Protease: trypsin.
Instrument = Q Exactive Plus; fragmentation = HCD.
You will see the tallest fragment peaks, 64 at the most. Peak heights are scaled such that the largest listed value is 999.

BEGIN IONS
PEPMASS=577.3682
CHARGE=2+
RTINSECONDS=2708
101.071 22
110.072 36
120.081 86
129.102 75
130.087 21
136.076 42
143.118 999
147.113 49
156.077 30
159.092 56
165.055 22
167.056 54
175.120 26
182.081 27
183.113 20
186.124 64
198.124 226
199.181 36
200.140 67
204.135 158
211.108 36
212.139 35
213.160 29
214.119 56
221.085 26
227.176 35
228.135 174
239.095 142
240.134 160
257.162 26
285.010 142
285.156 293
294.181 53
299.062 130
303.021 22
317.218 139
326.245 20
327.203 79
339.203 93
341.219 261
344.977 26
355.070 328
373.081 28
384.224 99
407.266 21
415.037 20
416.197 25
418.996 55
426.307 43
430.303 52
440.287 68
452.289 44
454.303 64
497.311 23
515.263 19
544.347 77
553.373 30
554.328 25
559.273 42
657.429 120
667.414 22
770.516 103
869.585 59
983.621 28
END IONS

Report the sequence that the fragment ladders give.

The precursor m/z of 577.3682 at charge 2+ translates to a neutral mass of 1152.722 Da.

From the C-terminus, the y series, with water plus one proton (19.018) as its origin:
y1 147.113: +128.095 = K
y2 204.135: +57.022 = G
y3 317.218: +113.083 = L/I
y4 430.303: +113.085 = L/I
y5 544.347: +114.044 = N
y6 657.429: +113.082 = L/I
y7 770.516: +113.087 = L/I
y8 869.585: +99.069 = V
y9 983.621: +114.036 = N
Taking the last y ion from MH+ leaves 170.11 = L/I with the terminal +57.02

Beginning at a proton (1.007), read the b ions from the N-terminus:
b2 285.156: +284.149 = possibly Q + R (order not shown)
b3 384.224: +99.068 = V
b4 497.311: +113.087 = L/I

[Carbamidomethyl]-LNVLINILGK is the matched peptide, and its calculated mass is 1152.723 Da. Telling L from I takes more than these masses.

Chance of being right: 90%
Assignments: 129.102 y1-H2O, 130.087 y1-NH3, 143.118 a1, 147.113 y1, 186.124 y2-H2O, 199.181 internal LI-CO, 200.140 internal IN-CO, 204.135 y2, 213.160 internal VL, 214.119 internal NV, 227.176 internal LI, 228.135 internal IN, 257.162 a2, 285.156 b2, 317.218 y3, 326.245 internal VLI, 327.203 internal NVL, 341.219 internal LIN, 384.224 b3, 430.303 y4, 440.287 internal NVLI, 454.303 internal LINI, 497.311 b4, 544.347 y5, 657.429 y6, 770.516 y7, 869.585 y8, 983.621 y9